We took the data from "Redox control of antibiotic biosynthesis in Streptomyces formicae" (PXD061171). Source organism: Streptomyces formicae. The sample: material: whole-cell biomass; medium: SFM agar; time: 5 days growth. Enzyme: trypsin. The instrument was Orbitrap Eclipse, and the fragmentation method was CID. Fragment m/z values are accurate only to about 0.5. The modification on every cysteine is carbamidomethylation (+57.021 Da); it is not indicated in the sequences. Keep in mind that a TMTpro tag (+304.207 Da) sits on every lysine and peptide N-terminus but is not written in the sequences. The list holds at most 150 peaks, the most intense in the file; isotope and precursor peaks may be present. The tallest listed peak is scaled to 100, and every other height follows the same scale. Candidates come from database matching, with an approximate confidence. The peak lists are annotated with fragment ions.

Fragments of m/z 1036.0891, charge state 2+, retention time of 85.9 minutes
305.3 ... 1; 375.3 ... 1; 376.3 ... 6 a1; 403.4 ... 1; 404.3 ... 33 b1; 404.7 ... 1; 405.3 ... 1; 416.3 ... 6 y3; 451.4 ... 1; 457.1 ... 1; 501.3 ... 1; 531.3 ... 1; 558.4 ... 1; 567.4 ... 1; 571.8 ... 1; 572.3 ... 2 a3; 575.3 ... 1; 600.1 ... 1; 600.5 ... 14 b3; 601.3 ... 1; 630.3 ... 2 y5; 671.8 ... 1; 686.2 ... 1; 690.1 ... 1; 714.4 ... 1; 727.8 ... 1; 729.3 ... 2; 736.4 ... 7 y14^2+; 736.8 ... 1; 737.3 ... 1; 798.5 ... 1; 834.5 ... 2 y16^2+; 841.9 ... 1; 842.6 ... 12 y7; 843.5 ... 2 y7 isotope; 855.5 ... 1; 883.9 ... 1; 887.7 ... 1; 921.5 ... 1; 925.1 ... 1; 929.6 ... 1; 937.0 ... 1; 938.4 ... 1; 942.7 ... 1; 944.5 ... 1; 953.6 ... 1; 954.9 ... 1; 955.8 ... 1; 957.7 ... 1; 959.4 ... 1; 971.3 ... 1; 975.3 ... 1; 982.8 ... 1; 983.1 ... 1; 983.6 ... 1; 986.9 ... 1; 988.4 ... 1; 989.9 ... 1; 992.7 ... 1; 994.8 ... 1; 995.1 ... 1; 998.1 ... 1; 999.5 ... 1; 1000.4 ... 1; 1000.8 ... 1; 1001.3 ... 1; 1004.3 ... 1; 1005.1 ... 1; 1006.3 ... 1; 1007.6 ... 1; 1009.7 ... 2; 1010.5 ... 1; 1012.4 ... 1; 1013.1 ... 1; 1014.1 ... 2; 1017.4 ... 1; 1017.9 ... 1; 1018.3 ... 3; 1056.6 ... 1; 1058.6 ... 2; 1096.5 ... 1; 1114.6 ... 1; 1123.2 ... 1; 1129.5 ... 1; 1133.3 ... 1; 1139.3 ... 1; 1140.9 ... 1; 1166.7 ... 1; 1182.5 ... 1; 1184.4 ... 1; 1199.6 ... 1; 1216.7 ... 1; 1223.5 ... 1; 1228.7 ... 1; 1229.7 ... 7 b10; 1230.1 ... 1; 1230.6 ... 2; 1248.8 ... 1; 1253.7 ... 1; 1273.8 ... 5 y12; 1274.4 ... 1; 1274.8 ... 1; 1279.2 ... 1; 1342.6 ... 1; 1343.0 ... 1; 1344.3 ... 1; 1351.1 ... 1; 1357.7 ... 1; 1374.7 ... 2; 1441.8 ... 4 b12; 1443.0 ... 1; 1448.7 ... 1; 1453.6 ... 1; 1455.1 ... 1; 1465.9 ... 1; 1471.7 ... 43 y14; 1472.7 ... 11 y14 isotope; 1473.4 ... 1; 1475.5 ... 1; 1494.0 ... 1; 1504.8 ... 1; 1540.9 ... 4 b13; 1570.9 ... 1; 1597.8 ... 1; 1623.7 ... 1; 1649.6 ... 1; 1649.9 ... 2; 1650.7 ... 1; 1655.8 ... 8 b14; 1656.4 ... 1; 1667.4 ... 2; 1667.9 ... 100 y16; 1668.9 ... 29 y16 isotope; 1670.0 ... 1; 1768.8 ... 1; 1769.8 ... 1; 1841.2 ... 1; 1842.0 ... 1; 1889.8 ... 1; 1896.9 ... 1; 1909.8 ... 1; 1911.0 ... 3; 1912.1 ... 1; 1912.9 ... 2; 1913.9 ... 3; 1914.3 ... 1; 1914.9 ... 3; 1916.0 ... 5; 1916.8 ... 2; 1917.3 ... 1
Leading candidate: VPVPTGSATDLVVDLQR
Est. probability: 99%
Runners-up: none close
Mods: only the fixed ones | Molecular formula: C85[13C]7H156N22[15N]2O29 | Calculated mass: 2070.1646 Da | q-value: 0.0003 | From protein: NAD-dependent glyceraldehyde-3-phosphate dehydrogenase (KY5_1871c, A0A291Q5A1) | Position in protein: 235-251 | Observed mass: 2070.164 Da